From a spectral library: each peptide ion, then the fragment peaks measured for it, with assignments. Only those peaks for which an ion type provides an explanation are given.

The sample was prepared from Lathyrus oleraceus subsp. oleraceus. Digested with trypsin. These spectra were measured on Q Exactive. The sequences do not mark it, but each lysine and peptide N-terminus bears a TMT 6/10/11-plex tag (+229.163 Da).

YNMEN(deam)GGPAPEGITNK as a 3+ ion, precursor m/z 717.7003
591.366,100 [y3]
230.170,98 [intact tag]
996.430,98 [b7]
767.360,71 [b4]
882.387,60 [b5]
987.567,56 [y7]
761.471,56 [y5]
490.319,55 [y2]
284.124,54 [int. PEG]
507.277,54 [b2]
227.103,43 [int. PE]
638.317,43 [b3]
376.276,42 [y1]
199.108,35 [int. PE-CO]
1136.527,34 [a9]
939.409,29 [b6]
1164.520,27 [b9]
978.418,22 [b7-H2O]
393.233,20 [b1]
890.516,18 [y6]
610.323,17 [a3]
739.366,17 [a4]
968.437,15 [a7]
704.451,15 [y4]
872.505,11 [y6-H2O]
473.292,9 [y2-NH3]
365.238,9 [a1]
921.401,9 [b6-H2O]
1093.482,7 [b8]
911.414,7 [a6]
479.281,6 [a2]
155.081,6 [int. GP]
574.340,5 [y3-NH3]
970.544,5 [y7-NH3]
141.102,5 [int. PA-CO]
226.119,4 [int. GPA]
169.097,4 [int. PA]
173.056,4 [int. N(deam)G]
750.335,3 [b4-NH3]
How sure: firm

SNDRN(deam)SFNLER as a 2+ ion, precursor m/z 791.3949
765.388,100 [y6]
175.119,89 [y1]
546.273,60 [b3]
230.170,41 [intact tag]
409.204,37 [b5++]
880.415,33 [y7]
817.401,32 [b5]
660.352,31 [y5-H2O]
1581.781,31 [parent]
782.885,23 [parent-NH3++]
120.081,13 [F immonium]
112.087,13 [R-NH3 immonium]
800.374,13 [b5-NH3]
349.151,13 [int. SFN]
272.135,13 [int. DR]
702.374,12 [b4]
863.388,10 [y7-NH3]
158.092,10 [y1-NH3]
518.765,10 [y8++]
262.119,9 [int. FN]
317.202,8 [b1]
304.162,8 [y2]
431.246,8 [b2]
583.277,8 [b8++]
685.342,8 [b4-NH3]
782.390,8 [parent-H2O++]
567.766,7 [y9-NH3++]
157.108,6 [y1-H2O]
403.249,6 [a2]
528.258,6 [b3-H2O]
228.135,6 [int. NL]
How sure: firm

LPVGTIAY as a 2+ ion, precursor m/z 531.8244
343.254,100 [b1]
697.445,64 [b5]
596.397,57 [b4]
679.434,51 [b5-H2O]
182.081,41 [y1]
230.170,38 [intact tag]
669.449,34 [a5]
539.376,30 [b3]
315.259,30 [a1]
440.308,23 [b2]
136.076,22 [Y immonium]
511.380,14 [a3]
253.118,11 [y2]
169.134,7 [int. PV-CO]
197.129,6 [int. PV]
412.313,4 [a2]
254.150,4 [int. PVG]
141.066,3 [int. GT-H2O]
782.535,3 [a6]
355.198,3 [int. PVGT]
810.530,3 [b6]
568.403,2 [a4]
157.134,2 [int. IA-CO]
792.519,2 [b6-H2O]
185.129,2 [int. IA]
159.076,1 [int. GT]
How sure: firm

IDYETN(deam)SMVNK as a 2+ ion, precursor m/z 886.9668
230.170,100 [intact tag]
458.281,49 [b2]
807.461,26 [y5]
376.275,21 [y1]
315.259,17 [a1]
966.460,15 [b6]
750.386,14 [b4]
490.319,14 [y2]
343.254,14 [b1]
621.343,10 [b3]
722.392,9 [a4]
1772.921,8 [parent]
593.349,7 [a3]
1053.502,6 [b7]
589.386,6 [y3]
851.434,5 [b5]
1023.534,5 [y7]
1184.536,4 [b8]
720.427,4 [y4]
136.076,3 [Y immonium]
1035.489,2 [b7-H2O]
How sure: firm

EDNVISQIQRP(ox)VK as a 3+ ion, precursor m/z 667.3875
230.170,100 [intact tag]
687.351,58 [b4]
588.283,56 [b3]
376.276,53 [y1]
2000.153,52 [parent]
474.240,38 [b2]
570.381,36 [y3-H2O]
659.355,29 [a4]
800.435,26 [b5]
887.473,16 [b6]
359.213,12 [b1]
1015.528,12 [b7]
1412.772,12 [b10]
331.218,10 [a1]
869.454,8 [b6-H2O]
475.345,8 [y2]
560.286,7 [a3]
588.388,6 [y3]
112.087,6 [R-NH3 immonium]
1526.915,5 [y11]
How sure: good

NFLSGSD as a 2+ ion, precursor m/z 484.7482
491.282,100 [b2]
344.213,70 [b1]
230.170,53 [intact tag]
463.286,46 [a2]
604.365,29 [b3]
120.081,20 [F immonium]
134.045,17 [y1]
691.398,16 [b4]
145.061,12 [int. SG]
221.077,12 [y2]
260.087,11 [y3-H2O]
203.066,9 [y2-H2O]
576.372,8 [a3]
748.414,6 [b5]
673.384,6 [b4-H2O]
232.093,5 [int. SGS]
117.066,5 [int. SG-CO]
316.219,4 [a1]
663.402,4 [a4]
How sure: firm